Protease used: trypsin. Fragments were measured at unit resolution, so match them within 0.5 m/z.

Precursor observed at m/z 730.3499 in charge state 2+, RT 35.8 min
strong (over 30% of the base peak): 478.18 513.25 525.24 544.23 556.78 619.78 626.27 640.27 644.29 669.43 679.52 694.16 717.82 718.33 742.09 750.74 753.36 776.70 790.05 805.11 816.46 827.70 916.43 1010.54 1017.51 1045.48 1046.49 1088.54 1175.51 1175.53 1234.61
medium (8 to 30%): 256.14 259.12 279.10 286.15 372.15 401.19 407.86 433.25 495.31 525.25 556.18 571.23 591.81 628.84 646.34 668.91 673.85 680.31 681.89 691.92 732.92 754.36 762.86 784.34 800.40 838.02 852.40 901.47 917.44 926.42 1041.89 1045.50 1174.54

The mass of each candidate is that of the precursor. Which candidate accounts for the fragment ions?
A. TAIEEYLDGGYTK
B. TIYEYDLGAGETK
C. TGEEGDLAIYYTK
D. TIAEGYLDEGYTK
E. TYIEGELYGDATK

A fits best. Count of matched b and y ions: 10 for A, 2 for B, 1 for C, 4 for D and 1 for E.

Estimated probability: 0.99
Explained peaks: {"286.15": "b3", "525.24": "y5", "544.23": "b5", "640.27": "y6", "644.29": "y11++", "753.36": "y7", "754.36": "y7 iso1", "916.43": "y8", "1045.48": "y9", "1174.54": "y10"}